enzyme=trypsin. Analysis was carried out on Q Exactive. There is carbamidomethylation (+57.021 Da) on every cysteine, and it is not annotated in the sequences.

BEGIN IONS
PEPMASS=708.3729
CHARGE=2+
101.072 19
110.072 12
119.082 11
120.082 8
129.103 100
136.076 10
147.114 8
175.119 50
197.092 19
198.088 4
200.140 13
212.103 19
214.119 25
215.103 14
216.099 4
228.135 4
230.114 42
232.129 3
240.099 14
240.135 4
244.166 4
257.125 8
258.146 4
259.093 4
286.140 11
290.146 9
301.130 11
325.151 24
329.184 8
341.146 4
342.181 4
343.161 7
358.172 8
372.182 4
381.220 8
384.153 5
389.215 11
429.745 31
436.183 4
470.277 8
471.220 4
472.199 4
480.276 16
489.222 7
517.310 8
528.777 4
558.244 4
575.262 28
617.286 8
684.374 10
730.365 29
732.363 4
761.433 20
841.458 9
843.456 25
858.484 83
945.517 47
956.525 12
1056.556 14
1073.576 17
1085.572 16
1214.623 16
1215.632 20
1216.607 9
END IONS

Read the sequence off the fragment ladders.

Given a precursor m/z of 708.3729 and a charge of 2+, the neutral mass equals 1414.731 Da.

y ladder, starting at 19.018 for water plus a proton, read from the C-terminus:
y1 175.119: +156.101 = R
y2 290.146: +115.027 = D
y3 389.215: +99.069 = V
y4 517.310: +128.095 = K
y6 761.433: +244.123 = a gap, perhaps F + P, or L/I + M
y7 858.484: +97.051 = P
y8 945.517: +87.033 = S
y9 1073.576: +128.059 = Q
End of the y ladder to MH+: 342.16 = a gap, perhaps R + W

Beginning at a proton (1.007), read the b ions from the N-terminus:
b2 215.103: +214.096 = a gap, perhaps D + V
b3 343.161: +128.058 = Q
b4 471.220: +128.059 = Q

These steps get as far as [gap 214.096]QQSP[gap 244.123]KVDR, leaving the gaps open.

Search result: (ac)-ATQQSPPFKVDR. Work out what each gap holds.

(ac)-AT weighs 214.095, for the gap of 214.096.
PF weighs 244.121, for the gap of 244.123.
Whole peptide: calculated 1414.720 Da, measured 1414.731.

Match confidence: 90%
Fragment ions:
101.072 immonium Q
120.082 immonium F
175.119 y1
197.092 b2-H2O
198.088 int. QS-H2O
212.103 int. TQ-H2O
215.103 b2
216.099 int. QS
230.114 int. TQ
257.125 int. QQ
290.146 y2
325.151 b3-H2O
342.181 int. PPF
343.161 b3
358.172 int. TQQ
381.220 y6++
389.215 y3
429.745 y7++
470.277 int. PPFK
471.220 b4
517.310 y4
528.777 y9-NH3++
684.374 int. PPFKVD
761.433 y6
841.458 y7-NH3
858.484 y7
945.517 y8
1056.556 y9-NH3
1073.576 y9